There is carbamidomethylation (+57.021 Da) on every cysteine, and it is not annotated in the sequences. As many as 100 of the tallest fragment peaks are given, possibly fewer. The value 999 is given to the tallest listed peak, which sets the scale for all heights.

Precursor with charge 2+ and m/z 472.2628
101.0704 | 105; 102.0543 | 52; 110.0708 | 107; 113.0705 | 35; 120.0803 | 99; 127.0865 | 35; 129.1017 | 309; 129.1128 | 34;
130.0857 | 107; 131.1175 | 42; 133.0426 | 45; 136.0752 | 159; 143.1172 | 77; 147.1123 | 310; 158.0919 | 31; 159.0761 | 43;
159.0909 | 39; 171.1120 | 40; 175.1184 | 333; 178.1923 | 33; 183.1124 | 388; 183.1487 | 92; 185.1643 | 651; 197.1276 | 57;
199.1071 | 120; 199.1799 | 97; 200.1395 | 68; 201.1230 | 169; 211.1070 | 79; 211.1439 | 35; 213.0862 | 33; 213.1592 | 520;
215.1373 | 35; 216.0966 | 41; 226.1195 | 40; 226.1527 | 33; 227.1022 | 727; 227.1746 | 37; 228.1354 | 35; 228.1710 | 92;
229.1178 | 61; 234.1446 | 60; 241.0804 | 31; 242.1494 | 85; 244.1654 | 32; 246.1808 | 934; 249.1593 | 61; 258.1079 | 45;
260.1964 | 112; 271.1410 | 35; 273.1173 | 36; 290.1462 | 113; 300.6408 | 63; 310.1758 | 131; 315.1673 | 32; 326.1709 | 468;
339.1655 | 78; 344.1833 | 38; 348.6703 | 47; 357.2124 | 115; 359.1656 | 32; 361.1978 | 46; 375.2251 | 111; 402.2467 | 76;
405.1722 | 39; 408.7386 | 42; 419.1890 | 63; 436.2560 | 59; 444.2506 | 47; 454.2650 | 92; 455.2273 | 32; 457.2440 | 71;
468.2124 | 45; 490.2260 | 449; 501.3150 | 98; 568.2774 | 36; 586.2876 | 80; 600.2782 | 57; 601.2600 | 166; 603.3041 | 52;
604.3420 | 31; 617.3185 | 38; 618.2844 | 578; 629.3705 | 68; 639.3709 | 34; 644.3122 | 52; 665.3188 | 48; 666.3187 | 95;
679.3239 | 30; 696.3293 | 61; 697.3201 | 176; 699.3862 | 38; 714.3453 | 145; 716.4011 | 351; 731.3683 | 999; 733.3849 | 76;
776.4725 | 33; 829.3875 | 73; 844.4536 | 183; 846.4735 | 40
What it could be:
* VLLQAEDR (0.95)
PTMs: none; Molecular formula: C40H70N12O14; Theoretical neutral mass: 942.5134 Da; Error: -2.5 ppm; Explained intensity: 36%; Bonds covered: 7 of 7; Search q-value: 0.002; Precursor neutral mass: 942.511 Da; Order not fixed by the main ion series: none
Labelled peaks: imm. Q (101.0704); imm. E (102.0543); imm. R (129.1128); y1-17 (158.0919); y1 (175.1184); a2 (185.1643); b2 (213.1592); y2-17 (273.1173); y2 (290.1462); y5-18(2+) (300.6408); y3 (419.1890); y4 (490.2260); y5-18 (600.2782); y5-17 (601.2600); y5 (618.2844); y6-17 (714.3453); y6 (731.3683); y7 (844.4536)

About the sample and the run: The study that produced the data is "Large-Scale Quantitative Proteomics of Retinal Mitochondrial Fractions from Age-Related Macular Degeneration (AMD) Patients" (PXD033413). The sample material stems from Homo sapiens. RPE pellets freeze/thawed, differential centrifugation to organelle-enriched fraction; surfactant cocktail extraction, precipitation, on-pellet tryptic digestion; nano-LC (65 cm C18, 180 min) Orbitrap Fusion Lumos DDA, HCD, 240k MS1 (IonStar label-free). Proteolysis was carried out with trypsin. Measurements were performed with Orbitrap Fusion Lumos as the instrument.